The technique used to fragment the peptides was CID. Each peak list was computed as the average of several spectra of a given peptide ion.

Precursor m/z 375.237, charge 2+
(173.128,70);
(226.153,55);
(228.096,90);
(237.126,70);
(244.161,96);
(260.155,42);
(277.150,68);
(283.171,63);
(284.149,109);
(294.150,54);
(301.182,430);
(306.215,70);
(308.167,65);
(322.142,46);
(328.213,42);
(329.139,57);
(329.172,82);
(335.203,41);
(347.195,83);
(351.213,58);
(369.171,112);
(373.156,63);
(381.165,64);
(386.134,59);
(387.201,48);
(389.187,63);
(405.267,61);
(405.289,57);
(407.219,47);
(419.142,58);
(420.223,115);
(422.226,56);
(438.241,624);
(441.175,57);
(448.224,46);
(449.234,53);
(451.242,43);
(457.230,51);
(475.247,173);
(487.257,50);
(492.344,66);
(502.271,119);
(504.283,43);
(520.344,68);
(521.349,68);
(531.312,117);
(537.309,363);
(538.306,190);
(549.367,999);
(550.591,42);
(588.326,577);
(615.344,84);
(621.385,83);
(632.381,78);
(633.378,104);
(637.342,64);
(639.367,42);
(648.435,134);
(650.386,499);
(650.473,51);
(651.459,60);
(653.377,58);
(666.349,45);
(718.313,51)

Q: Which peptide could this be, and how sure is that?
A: {"VLVHGPK": "99%"}

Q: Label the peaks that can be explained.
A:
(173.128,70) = ?;
(226.153,55) = y2-H2O;
(228.096,90) = ?;
(237.126,70) = ?;
(244.161,96) = y2;
(260.155,42) = ?;
(277.150,68) = ?;
(283.171,63) = y3-H2O;
(284.149,109) = y3-NH3;
(294.150,54) = internal VHG;
(301.182,430) = y3;
(306.215,70) = ?;
(308.167,65) = ?;
(322.142,46) = ?;
(328.213,42) = ?;
(329.139,57) = ?;
(329.172,82) = ?;
(335.203,41) = ?;
(347.195,83) = ?;
(351.213,58) = ?;
(369.171,112) = ?;
(373.156,63) = ?;
(381.165,64) = ?;
(386.134,59) = ?;
(387.201,48) = ?;
(389.187,63) = ?;
(405.267,61) = ?;
(405.289,57) = ?;
(407.219,47) = ?;
(419.142,58) = ?;
(420.223,115) = y4-H2O;
(422.226,56) = ?;
(438.241,624) = y4;
(441.175,57) = ?;
(448.224,46) = ?;
(449.234,53) = ?;
(451.242,43) = ?;
(457.230,51) = ?;
(475.247,173) = ?;
(487.257,50) = ?;
(492.344,66) = ?;
(502.271,119) = ?;
(504.283,43) = ?;
(520.344,68) = ?;
(521.349,68) = ?;
(531.312,117) = ?;
(537.309,363) = y5;
(538.306,190) = y5 isotope;
(549.367,999) = ?;
(550.591,42) = ?;
(588.326,577) = ?;
(615.344,84) = ?;
(621.385,83) = ?;
(632.381,78) = ?;
(633.378,104) = ?;
(637.342,64) = ?;
(639.367,42) = ?;
(648.435,134) = ?;
(650.386,499) = y6;
(650.473,51) = ?;
(651.459,60) = ?;
(653.377,58) = ?;
(666.349,45) = ?;
(718.313,51) = ?

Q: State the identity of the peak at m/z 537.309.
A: Assignment for m/z 537.309: y5, i.e. the last 5 residues (VHGPK), charge 1+.

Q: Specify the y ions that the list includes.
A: y2, y3, y4, y5 and y6.